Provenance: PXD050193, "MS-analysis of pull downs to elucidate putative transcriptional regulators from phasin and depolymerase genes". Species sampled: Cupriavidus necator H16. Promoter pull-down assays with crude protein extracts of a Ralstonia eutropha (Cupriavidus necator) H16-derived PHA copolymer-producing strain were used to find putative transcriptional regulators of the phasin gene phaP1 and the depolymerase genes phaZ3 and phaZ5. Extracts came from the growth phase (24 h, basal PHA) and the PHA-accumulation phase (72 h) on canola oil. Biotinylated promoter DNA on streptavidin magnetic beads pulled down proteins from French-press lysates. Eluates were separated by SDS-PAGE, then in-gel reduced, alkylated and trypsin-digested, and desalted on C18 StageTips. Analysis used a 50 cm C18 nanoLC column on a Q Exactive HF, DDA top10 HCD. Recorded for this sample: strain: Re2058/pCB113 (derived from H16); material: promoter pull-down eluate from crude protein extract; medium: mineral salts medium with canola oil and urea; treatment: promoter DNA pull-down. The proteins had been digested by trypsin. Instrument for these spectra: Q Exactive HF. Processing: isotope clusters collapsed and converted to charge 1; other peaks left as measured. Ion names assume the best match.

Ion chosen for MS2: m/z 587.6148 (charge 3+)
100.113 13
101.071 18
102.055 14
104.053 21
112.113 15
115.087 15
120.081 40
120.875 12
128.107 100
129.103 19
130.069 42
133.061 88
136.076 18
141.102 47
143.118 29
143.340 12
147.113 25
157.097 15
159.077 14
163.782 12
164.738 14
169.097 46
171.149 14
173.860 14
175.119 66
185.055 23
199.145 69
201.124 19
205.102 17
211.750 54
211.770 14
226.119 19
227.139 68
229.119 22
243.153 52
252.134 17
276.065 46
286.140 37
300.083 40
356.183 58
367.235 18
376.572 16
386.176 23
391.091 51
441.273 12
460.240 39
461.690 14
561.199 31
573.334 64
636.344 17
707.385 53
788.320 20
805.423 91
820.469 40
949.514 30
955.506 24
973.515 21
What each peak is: 175.119 is y1; 573.334 is y5; 805.423 is y7; 973.515 is y9; 276.065 is b2; 391.091 is b3; 561.199 is b5; 788.320 is b7; 955.506 is y9-H2O; 286.140 is DLG internal; 102.055 is imm(E); 104.053 is imm(M)
Hits:
#1 DC[Carbamidomethyl]DLGLNPATMGEVIR [90%]
Modified residues: carbamidomethylation on C2
Protein: Ribosome-recycling factor (frr, Q0KA19)
Residues: 85-100
Precursor neutral mass: 1759.823 Da
Order not shown by the fragments: D1-C2, L4-G5, L6-N7, P8-A9, T10-M11, G12-I15